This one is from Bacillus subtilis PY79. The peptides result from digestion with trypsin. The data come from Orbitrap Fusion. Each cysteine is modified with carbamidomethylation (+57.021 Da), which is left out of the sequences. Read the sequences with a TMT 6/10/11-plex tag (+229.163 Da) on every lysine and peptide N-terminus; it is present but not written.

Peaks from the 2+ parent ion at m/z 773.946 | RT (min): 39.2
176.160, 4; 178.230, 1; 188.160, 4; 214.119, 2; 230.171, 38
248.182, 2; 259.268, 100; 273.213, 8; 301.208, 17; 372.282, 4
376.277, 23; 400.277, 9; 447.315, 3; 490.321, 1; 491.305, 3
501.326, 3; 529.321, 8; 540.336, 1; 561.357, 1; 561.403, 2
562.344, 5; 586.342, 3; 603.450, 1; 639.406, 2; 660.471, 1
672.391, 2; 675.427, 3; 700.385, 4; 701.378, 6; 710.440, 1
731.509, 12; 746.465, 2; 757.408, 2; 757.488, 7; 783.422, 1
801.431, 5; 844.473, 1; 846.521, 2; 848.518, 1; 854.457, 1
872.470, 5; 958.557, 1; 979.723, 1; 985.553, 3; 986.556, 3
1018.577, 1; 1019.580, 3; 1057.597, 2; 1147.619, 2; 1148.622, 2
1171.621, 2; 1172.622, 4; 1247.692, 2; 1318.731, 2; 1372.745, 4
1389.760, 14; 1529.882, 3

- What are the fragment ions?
  cleaved tag: 230.171
y_1: 376.277
b_1: 301.208
b_2: 400.277
a_1: 273.213
b_3: 529.321
b_7: 872.470
y_3: 562.344
b_6: 801.431
a_2: 372.282
b_5: 700.385
b_4: 586.342
y_2: 491.305
y_4: 675.427
b_8 isotope: 986.556
b_8: 985.553
a_3: 501.326
y_5: 746.465
y_9 isotope: 1148.622
y_9: 1147.619
b_10: 1171.621
a_5: 672.391
y_8: 1018.577
a_7: 844.473
b_6-H2O: 783.422
b_7-H2O: 854.457

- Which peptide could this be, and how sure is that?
  #1 AVEGNTALAN[Deamidated]K - 0.98

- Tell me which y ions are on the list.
  y1, y2, y3, y4, y5, y8 and y9.